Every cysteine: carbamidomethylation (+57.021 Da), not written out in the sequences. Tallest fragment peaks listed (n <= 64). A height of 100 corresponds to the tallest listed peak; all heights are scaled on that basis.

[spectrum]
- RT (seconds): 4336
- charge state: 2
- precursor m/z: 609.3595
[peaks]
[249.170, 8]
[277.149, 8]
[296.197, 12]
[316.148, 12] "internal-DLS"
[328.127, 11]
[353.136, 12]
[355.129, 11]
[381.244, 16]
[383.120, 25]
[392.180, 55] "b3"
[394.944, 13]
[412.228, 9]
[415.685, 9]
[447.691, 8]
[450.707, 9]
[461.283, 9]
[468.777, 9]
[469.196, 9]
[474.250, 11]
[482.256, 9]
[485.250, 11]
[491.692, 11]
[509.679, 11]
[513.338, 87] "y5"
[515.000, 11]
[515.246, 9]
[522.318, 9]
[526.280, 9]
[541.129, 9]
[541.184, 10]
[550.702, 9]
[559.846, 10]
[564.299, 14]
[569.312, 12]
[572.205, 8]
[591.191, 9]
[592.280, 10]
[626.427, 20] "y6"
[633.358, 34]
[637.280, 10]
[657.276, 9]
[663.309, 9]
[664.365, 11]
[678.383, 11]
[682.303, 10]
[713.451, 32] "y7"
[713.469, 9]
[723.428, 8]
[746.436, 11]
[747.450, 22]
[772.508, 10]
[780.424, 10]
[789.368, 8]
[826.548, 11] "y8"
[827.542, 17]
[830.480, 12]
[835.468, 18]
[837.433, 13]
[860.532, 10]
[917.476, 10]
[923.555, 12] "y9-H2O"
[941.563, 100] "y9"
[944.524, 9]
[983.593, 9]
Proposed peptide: IYDLSIPAVVK, probability 0.99
Modifications: none
Elemental formula: C58H96N12O16
Monoisotopic mass: 1216.7067 Da
Precursor mass error: -1.9 ppm
Intensity explained: 34%
Backbone bonds with an ion: 5 of 10
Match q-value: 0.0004
Protein's organism: Bos taurus
Precursor neutral mass: 1216.704 Da

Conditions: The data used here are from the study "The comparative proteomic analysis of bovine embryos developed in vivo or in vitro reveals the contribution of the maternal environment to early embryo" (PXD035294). Sample origin: Bos taurus. Experimental condition: material: pool of 4 embryos; time: 8-12 cell stage. Proteins were cut into peptides with trypsin. The data come from timsTOF.